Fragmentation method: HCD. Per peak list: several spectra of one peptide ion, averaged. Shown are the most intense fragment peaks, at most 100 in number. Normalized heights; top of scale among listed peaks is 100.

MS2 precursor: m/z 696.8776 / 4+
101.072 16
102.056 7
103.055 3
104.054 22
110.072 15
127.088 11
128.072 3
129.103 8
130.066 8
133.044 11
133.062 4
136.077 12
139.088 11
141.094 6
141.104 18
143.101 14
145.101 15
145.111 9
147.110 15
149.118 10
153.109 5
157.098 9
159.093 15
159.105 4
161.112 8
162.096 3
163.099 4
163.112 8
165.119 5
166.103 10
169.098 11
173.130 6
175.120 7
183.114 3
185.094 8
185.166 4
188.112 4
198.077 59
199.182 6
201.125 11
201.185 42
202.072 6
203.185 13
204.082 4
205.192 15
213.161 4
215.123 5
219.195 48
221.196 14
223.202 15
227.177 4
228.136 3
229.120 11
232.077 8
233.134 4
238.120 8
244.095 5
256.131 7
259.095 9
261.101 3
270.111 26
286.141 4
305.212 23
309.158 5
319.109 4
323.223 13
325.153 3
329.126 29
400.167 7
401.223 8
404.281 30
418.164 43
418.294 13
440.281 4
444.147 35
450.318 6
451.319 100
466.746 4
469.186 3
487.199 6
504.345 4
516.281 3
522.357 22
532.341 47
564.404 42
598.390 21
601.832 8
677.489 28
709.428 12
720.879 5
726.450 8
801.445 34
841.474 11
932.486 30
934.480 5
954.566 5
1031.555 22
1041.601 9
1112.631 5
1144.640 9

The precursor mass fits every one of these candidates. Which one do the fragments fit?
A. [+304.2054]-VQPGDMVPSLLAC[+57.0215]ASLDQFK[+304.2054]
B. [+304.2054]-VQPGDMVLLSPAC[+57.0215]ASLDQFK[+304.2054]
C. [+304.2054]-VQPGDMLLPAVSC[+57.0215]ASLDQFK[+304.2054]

B

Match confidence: 99%
Marked peaks:
- y1, 451.32
- b2, 532.34
- b5, 801.45
- b1, 404.28
- b6, 932.49
- int(PAC[+57.0215]), 329.13
- int(PGD), 270.11
- whole tag, 305.21
- b7, 1031.56
- immonium M, 104.05
- y2, 598.39
- immonium Q, 101.07
- y3-NH3, 709.43
- y4, 841.47
- immonium C(cam), 133.04
- b8, 1144.64
- y6, 1041.60
- int(SPA-H2O), 238.12
- y3, 726.45
- int(SPA), 256.13
- int(PAC[+57.0215]A), 400.17
- int(PAC[+57.0215]AS), 487.20
- y5, 954.57
- y7, 1112.63
- y10^2, 720.88
- int(C[+57.0215]AS), 319.11
- a2, 504.35